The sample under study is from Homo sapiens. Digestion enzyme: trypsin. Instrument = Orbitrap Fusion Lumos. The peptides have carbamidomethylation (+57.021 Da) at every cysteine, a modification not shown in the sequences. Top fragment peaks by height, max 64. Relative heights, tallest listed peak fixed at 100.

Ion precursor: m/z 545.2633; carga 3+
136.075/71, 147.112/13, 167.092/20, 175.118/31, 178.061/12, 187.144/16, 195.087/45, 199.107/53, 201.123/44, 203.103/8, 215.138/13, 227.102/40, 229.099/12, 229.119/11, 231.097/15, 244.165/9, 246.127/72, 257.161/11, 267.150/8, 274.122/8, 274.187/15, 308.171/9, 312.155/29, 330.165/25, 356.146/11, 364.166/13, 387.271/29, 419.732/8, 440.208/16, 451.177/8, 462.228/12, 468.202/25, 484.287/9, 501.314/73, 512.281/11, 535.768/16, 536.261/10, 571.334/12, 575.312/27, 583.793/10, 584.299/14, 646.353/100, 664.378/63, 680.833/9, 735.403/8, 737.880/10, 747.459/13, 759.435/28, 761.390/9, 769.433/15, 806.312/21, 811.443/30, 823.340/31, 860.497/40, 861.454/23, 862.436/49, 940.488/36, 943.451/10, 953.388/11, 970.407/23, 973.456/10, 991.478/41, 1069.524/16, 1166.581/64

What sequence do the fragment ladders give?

For the precursor at m/z 545.2633 in charge state 3+, the neutral mass is 1632.768 Da.

y series (read from the C-terminus; start 19.018, water plus a proton):
y1 175.118: +156.100 = R
y2 274.187: +99.069 = V
y3 387.271: +113.084 = L/I
y4 501.314: +114.043 = N
y5 664.378: +163.064 = Y
y6 811.443: +147.065 = F
y7 940.488: +129.045 = E
y8 1069.524: +129.036 = E
y9 1166.581: +97.057 = P
The gap from the last y ion to the whole peptide (MH+) is 467.19, which corresponds to a gap that this step does not resolve

b fragments, read from the N-terminus, starting with one proton (1.007):
b2 274.122: +273.115 = possibly C(+57.02) + L/I, or S + W
b4 468.202: +194.080 = possibly G + H
b ion 823.340: +355.138 = a gap that this step does not resolve
b ion 970.407: +147.067 = F

Putting the steps together: [273.115 Da][194.080 Da]PEEFYNLVR. This is not a full sequence. L is written for L/I.

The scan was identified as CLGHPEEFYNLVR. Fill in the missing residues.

C[Carbamidomethyl]L weighs 273.115, for the gap of 273.115.
GH weighs 194.080, for the gap of 194.080.
Its calculated mass is 1632.772 Da, and the precursor gives 1632.768.

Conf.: 0.99
Peak identities: 136.075 imm Y; 167.092 GH-CO internal; 175.118 y1+; 195.087 GH internal; 199.107 PE-CO internal; 227.102 PE internal; 246.127 a2+; 257.161 y2-NH3+; 274.122 b2+; 274.187 y2+; 308.171 LGH internal; 356.146 PEE internal; 387.271 y3+; 440.208 a4+; 468.202 b4+; 484.287 y4-NH3+; 501.314 y4+; 583.793 y9++; 664.378 y5+; 680.833 y11++; 811.443 y6+; 823.340 b7+; 940.488 y7+; 970.407 b8+; 1069.524 y8+; 1166.581 y9+
Likely interfering peptide: DLTIAIESAR (2+), giving 229.119 b2+; 330.165 b3+; 462.228 y4+; 575.312 y5+; 646.353 y6+; 759.435 y7+